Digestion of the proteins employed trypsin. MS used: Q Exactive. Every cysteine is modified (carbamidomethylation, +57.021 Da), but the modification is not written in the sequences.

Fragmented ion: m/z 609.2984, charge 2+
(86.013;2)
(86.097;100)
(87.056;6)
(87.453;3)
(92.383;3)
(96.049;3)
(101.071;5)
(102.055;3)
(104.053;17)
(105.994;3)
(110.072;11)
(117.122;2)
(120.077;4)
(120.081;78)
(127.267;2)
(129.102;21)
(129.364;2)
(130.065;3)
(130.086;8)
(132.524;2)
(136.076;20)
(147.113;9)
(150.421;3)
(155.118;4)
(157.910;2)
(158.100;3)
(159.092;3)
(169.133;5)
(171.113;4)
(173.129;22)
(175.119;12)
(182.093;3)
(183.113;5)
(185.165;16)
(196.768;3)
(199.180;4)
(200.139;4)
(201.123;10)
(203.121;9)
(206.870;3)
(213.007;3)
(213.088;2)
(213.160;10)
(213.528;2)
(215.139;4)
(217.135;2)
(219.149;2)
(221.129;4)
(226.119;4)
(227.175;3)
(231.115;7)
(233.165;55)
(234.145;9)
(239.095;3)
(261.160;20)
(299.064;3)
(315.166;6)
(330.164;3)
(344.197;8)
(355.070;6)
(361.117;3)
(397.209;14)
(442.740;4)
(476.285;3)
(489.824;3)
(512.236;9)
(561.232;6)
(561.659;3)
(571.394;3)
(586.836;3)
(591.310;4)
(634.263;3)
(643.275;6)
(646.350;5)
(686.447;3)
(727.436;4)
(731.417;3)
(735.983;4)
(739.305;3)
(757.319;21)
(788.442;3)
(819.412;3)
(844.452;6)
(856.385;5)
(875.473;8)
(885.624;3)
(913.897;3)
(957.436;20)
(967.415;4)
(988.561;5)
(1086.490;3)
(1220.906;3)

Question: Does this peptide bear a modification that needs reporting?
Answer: No, there is none to report.

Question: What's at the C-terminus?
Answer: Lysine, written K.

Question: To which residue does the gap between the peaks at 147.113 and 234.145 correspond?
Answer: The match is serine (S): gap 87.032, residue mass 87.032.

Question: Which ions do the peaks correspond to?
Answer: 147.113 [y1] | 234.145 [y2] | 397.209 [y3] | 512.236 [y4] | 643.275 [y5] | 757.319 [y6] | 856.385 [y7] | 957.436 [y8] | 261.160 [b2] | 129.102 [y1-H2O] | 130.086 [y1-NH3] | 739.305 [y6-H2O] | 1086.490 [y9-H2O] | 344.197 [b3-H2O] | 967.415 [b8-NH3] | 233.165 [a2] | 173.129 [internal-TV-CO] | 183.113 [internal-TV-H2O] | 201.123 [internal-TV] | 315.166 [internal-TVN] | 361.117 [internal-NMD] | 86.097 [immonium L/I] | 87.056 [immonium N] | 104.053 [immonium M] | 120.081 [immonium F] | 136.076 [immonium Y]

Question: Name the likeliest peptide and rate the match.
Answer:
1. LFTVNMDYSK | firm, 99%

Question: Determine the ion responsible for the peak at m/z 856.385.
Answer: mz=856.385; ion=y7; description=the last 7 residues (VNMDYSK), charge 1+